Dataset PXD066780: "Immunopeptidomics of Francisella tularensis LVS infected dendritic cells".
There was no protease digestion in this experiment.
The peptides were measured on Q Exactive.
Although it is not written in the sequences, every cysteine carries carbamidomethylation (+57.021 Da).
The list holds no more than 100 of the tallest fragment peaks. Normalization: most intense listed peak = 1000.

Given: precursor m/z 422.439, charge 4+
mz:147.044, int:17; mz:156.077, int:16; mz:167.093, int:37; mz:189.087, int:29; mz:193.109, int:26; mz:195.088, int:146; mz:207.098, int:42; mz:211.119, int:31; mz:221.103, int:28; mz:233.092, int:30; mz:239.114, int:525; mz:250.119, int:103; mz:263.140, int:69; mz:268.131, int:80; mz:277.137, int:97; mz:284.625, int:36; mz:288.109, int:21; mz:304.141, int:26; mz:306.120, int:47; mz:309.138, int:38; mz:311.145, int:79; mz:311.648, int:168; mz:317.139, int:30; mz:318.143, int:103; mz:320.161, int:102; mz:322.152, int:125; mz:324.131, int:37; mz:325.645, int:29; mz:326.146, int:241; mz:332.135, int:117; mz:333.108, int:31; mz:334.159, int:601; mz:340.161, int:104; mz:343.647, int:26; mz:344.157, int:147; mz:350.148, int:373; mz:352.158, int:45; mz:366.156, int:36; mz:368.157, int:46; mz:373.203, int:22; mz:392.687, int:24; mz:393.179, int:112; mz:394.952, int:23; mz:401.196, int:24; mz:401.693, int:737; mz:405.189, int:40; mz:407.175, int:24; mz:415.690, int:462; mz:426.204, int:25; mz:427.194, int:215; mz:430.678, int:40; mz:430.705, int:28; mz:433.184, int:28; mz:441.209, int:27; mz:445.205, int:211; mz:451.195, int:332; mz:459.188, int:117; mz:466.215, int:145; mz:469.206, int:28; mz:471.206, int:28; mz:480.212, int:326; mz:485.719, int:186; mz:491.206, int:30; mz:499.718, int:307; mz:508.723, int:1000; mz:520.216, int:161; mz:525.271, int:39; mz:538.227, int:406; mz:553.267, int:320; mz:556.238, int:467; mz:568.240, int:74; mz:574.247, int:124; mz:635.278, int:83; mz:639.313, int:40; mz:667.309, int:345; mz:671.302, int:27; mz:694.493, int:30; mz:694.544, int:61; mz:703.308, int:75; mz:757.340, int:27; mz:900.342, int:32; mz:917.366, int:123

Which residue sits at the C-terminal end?
Serine (S)

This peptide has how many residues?
The peptide is 14 residues long.

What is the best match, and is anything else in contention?
VCRHNYEGPETHTS, very strong

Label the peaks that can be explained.
189.087,y2-H2O
207.098,y2
211.119,internal TH-CO
221.103,internal TH-H2O
239.114,internal TH
268.131,b4-H2O²⁺
277.137,b4²⁺
317.139,internal CR
322.152,internal THT-H2O
325.645,b5-NH3²⁺
326.146,y3-H2O
334.159,b5²⁺
340.161,internal THT
344.157,y3
350.148,internal ETH-H2O
368.157,internal ETH
407.175,b6-NH3²⁺
415.690,b6²⁺
427.194,y4-H2O
445.205,y4
469.206,internal ETHT
471.206,b7-H2O²⁺
480.212,b7²⁺
499.718,b8-H2O²⁺
508.723,b8²⁺
525.271,a4
553.267,b4
556.238,y5-H2O
568.240,internal CRHN
574.247,y5
639.313,a5
667.309,b5
671.302,y6